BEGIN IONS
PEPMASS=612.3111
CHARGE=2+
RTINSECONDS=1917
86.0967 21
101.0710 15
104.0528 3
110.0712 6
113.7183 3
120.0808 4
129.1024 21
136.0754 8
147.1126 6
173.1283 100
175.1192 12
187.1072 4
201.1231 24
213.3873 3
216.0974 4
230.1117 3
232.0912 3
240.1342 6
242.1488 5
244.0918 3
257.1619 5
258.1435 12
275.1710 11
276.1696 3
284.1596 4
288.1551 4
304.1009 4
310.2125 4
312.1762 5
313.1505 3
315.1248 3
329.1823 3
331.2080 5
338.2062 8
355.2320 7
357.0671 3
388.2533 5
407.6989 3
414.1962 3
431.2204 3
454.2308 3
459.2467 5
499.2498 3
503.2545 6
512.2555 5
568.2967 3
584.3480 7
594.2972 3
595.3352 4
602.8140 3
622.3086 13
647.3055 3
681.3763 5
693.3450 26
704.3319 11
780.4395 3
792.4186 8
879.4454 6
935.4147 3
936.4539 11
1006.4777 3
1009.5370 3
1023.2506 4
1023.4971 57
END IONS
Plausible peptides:
* TVSGSVAYFHR - 99%
Mass error: -1.5 ppm | Neutral mass: 1222.608 Da | Termini: one end was not made by the enzyme | Stretches of unproven order: T1-V2
What each peak is: Imm-H (110.0712), Imm-F (120.0808), Imm-Y (136.0754), a2 (173.1283), y1 (175.1192), int. VS (187.1072), b2 (201.1231), int. SGS (232.0912), int. SVA-H2O (240.1342), int. SVA (258.1435), b3 (288.1551), y2 (312.1762), b5-H2O (414.1962), y7-H2O 2+ (431.2204), y3 (459.2467), y9-H2O 2+ (503.2545), y9 2+ (512.2555), y4 (622.3086), y5 (693.3450), y6 (792.4186), y7 (879.4454), y8 (936.4539), y9-NH3 (1006.4777), y9 (1023.4971)

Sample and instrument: The biological material was derived from Maribacter sp. MAR_2009_72. Conditions of this sample: strain: MAR_2009_72 (DSM 29384); material: cells; medium: HaHa_100V with 0.3 g/L casamino acids; treatment: galactose; dose: 2 g/L; time: harvest at OD600 0.25. Proteins were digested with trypsin. Fragment spectra were generated by HCD and measured on Q Exactive HF.